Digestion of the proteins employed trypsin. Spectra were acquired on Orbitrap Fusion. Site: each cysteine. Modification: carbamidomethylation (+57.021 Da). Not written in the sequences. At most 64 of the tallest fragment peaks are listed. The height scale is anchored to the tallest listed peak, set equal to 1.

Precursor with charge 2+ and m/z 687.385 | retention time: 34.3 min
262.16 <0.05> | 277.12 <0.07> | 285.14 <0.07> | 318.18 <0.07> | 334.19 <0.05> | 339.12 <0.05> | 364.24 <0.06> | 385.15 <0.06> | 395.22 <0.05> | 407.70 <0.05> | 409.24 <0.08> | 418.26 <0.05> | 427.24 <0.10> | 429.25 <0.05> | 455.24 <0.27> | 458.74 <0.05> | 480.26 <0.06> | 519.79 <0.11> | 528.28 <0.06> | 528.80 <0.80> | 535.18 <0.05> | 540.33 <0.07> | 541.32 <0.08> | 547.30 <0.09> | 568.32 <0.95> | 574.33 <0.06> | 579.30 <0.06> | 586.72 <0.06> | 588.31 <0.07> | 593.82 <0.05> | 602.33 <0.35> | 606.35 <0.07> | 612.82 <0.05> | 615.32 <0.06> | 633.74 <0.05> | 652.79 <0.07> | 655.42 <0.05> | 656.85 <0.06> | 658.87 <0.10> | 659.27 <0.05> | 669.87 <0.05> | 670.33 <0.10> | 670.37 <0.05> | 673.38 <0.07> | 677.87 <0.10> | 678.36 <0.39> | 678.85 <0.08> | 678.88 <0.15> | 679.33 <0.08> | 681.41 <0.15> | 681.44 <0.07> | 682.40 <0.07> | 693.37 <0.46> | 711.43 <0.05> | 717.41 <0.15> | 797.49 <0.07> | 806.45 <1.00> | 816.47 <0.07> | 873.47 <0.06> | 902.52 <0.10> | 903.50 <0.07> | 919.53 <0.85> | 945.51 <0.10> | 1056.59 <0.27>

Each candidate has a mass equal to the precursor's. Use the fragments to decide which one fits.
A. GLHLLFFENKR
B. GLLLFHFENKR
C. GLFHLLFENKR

C; GLFHLLFENKR.

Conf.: almost certain
Fragment matches:
693.37,y5+
806.45,y6+
919.53,y7+
1056.59,y8+
528.80,y8++
602.33,y9++
658.87,y10++
318.18,b3+
455.24,b4+
568.32,b5+
681.41,b6+
519.79,y8-H2O++
593.82,y9-NH3++
427.24,a4+
540.33,a5+
678.88,precursor-NH3++
285.14,int. FH
364.24,int. HLL